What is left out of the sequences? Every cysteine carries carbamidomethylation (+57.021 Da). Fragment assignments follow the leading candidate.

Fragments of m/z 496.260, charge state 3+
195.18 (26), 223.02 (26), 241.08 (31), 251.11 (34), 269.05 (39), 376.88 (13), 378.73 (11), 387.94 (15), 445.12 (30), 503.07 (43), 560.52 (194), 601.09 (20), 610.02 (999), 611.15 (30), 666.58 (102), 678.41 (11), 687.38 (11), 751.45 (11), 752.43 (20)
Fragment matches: 445.12 is y7^2 | 503.07 is y8^2 +D | 560.52 is y9^2 +D | 610.02 is y10^2 +V | 666.58 is y11^2 +L | 269.05 is b2 +[+42.0106]-IL | 251.11 is b2-18 | 241.08 is a2
Hits:
#1 [+42.0106]-ILVDDDEELKQK, medium
Observed mass: 1485.758 Da

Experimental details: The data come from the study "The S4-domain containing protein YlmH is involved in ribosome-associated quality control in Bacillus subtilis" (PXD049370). Derived from Bacillus subtilis subsp. subtilis str. 168. Experimental condition: strain: 168; material: cells; medium: LB; extract: anti-FLAG affinity pull-down, in-gel tryptic digest. Enzyme used for proteolysis: trypsin. The spectra were recorded on Q Exactive Plus. Low-resolution MS/MS; allow 0.5 m/z on fragment masses.